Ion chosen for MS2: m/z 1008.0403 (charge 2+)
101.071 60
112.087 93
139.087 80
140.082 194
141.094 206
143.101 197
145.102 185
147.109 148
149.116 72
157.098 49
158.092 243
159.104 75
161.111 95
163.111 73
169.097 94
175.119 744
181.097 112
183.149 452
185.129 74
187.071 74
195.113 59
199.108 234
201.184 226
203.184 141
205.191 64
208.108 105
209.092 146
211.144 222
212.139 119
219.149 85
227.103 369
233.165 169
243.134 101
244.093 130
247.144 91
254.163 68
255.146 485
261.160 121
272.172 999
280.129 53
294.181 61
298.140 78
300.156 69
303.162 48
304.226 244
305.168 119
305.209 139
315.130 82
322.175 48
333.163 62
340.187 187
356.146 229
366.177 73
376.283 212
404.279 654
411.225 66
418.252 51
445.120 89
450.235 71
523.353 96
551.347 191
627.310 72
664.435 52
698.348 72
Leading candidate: (+304.21)-VFLADQPIEAPEEPR - 99%
Monoisotopic mass: 2014.0678 Da
Error: -0.9 ppm
Residues the ladder does not order: A4-E9, P11-E13
Peak identities:
ion	m/z
immonium Q	101.071
immonium R-NH3	112.087
y1-NH3+	158.092
y1+	175.119
y2-H2O+	254.163
y2-NH3+	255.146
y2+	272.172
internal EAP-H2O	280.129
internal EAP	298.140
internal LAD	300.156
intact tag	305.209
internal ADQ	315.130
internal PIE-H2O	322.175
internal PIE	340.187
internal PEE	356.146
a1+	376.283
b1+	404.279
internal PIEA	411.225
a2+	523.353
b2+	551.347
y5+	627.310
b3+	664.435
y6+	698.348

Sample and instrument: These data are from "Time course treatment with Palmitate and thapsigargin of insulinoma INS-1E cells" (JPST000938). Source organism: Rattus rattus. Protease used: trypsin. Peptides were fragmented with HCD and the spectra were recorded on LTQ Orbitrap Velos.